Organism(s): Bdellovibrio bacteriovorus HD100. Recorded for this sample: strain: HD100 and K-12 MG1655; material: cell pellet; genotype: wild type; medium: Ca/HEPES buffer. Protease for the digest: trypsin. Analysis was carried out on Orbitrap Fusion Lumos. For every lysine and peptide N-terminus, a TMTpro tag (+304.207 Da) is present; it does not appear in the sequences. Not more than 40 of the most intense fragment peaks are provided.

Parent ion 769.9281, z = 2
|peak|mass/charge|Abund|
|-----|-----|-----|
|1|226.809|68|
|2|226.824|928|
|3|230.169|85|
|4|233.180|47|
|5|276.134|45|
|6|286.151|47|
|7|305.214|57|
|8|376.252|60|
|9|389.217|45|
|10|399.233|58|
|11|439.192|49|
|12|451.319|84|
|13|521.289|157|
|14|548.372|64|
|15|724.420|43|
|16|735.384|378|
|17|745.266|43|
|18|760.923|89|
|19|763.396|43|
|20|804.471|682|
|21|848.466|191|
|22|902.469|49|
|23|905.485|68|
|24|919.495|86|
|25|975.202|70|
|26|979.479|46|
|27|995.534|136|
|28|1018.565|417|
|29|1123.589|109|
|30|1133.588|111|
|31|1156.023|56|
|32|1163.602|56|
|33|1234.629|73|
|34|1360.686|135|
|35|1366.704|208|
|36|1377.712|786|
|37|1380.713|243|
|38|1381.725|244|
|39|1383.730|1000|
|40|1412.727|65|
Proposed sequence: TDVDLFQLQR [high]
Modifications: only the fixed ones
Elemental formula: C62[13C]7H112N16[15N]2O21
Error: -0.6 ppm
Intensity explained: 36%
Cleavages seen: 7 of 9
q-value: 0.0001
Organism: Bdellovibrio bacteriovorus
Observed mass: 1537.842 Da
Peak assignments:
y6: 804.471
y7: 919.495
y8: 1018.565
y9: 1133.588
b2: 521.289
b4: 735.384
b5: 848.466
b6: 995.534
b7: 1123.589
y2-NH3: 286.151
y3-NH3: 399.233
y7-NH3: 902.469
parent-H2O^2+: 760.923
internal LFQ: 389.217
intact tag: 305.214